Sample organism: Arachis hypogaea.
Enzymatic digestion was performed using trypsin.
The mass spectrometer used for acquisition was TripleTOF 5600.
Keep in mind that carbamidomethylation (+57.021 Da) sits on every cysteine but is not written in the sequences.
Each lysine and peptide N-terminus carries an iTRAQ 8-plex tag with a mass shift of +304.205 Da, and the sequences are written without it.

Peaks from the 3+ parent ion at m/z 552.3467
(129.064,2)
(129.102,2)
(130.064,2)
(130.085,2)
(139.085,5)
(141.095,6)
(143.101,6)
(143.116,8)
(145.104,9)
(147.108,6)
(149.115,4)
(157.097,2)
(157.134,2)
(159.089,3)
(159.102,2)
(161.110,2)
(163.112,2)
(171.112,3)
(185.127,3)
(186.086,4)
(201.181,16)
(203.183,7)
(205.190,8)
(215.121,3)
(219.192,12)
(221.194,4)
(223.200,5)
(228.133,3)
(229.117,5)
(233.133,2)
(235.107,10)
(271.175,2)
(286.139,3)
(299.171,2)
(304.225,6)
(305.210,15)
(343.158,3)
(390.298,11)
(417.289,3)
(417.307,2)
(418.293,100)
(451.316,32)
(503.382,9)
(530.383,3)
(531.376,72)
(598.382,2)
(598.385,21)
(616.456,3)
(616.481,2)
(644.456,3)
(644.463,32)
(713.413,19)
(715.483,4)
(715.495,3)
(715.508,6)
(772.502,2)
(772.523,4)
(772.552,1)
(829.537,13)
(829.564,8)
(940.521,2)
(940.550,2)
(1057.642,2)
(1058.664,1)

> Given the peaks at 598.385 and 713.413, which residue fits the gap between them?
With a residue mass of 115.027, aspartate (D) matches the gap of 115.028.

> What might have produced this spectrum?
  LILAGGLDFK (prob. 99%)

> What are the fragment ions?
129.064 (int AG), 143.116 (int GL-CO), 157.134 (int LA-CO), 171.112 (int GL), 185.127 (int LA), 186.086 (int AGG), 228.133 (int GGL), 229.117 (int LD), 286.139 (int GLD), 299.171 (int LAGG), 305.210 (cleaved tag), 343.158 (int GGLD), 390.298 (a(1)), 418.293 (b(1)), 451.316 (y(1)), 503.382 (a(2)), 531.376 (b(2)), 598.385 (y(2)), 616.481 (a(3)), 644.463 (b(3)), 713.413 (y(3)), 715.508 (b(4)), 772.523 (b(5)), 829.537 (b(6)), 940.550 (y(6)), 1057.642 (b(8))

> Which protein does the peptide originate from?
MI domain-containing protein (Ahy_A01g001384, A0A445EN38), residues 742 to 751; the same sequence is also encoded elsewhere (other genes: 1).

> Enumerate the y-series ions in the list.
y1, y2, y3 and y6.